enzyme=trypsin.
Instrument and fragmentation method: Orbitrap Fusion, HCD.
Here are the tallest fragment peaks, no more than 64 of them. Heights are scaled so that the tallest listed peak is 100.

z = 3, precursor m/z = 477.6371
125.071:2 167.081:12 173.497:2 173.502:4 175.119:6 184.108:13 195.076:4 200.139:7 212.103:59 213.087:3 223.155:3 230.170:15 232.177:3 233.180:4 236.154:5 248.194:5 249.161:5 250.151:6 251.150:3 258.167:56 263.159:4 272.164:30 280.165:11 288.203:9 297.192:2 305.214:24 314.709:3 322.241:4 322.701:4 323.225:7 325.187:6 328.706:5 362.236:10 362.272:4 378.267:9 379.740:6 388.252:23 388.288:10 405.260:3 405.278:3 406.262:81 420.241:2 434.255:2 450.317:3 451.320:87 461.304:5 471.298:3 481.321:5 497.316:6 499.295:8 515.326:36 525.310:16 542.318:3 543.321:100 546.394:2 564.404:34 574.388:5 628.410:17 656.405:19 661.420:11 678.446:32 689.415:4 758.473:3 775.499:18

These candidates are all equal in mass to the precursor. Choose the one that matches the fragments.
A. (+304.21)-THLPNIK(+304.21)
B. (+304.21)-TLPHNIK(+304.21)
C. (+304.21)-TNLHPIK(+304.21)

The answer is A. The b and y ions that match come to 11 for A, 5 for B and 4 for C.

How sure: 99%
Ions assigned:
184.108: int. PN-CO
212.103: int. PN
223.155: int. HL-CO
251.150: int. HL
263.159: b2-H2O++
272.164: b2++
305.214: tag ion
325.187: int. LPN
328.706: b3++
378.267: a1
379.740: y4-NH3++
388.252: y4++
406.262: b1
434.255: b5++
451.320: y1
515.326: a2
525.310: b2-H2O
543.321: b2
546.394: y2-H2O
564.404: y2
628.410: a3
656.405: b3
661.420: y3-NH3
678.446: y3
758.473: y4-NH3
775.499: y4